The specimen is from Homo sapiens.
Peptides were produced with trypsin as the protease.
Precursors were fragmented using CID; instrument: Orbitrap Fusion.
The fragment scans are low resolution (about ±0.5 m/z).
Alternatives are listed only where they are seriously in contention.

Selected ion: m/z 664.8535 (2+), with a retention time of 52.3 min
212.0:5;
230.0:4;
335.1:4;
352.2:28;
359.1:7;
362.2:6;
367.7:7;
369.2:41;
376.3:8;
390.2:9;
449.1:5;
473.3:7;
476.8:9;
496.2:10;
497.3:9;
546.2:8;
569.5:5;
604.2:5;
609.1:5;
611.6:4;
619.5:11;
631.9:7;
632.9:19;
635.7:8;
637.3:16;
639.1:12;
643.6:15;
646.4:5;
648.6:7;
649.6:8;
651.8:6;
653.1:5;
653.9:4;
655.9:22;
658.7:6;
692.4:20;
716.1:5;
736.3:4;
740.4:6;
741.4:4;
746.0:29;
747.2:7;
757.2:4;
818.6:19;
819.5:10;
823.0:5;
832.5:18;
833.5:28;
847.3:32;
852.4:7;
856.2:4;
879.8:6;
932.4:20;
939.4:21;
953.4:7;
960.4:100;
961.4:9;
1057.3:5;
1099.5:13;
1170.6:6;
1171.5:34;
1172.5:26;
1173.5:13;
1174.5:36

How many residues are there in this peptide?
The peptide is 9 residues long.

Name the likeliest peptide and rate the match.
[+229.1629]-C[+57.0215]SC[+57.0215]PLLPPR
Certainty: 99%
Other possibilities: none

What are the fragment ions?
[(960.4, "b6"), (369.2, "y3"), (847.3, "b5"), (352.2, "y3-NH3"), (655.9, "precursor-H2O(2+)"), (939.4, "y8"), (692.4, "y6"), (932.4, "a6"), (637.3, "b3"), (961.4, "b6 M+1"), (390.2, "b1"), (852.4, "y7"), (362.2, "a1"), (449.1, "a2"), (609.1, "a3"), (1057.3, "b7")]

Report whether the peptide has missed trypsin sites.
None were missed.

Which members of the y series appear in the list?
y3, y6, y7 and y8.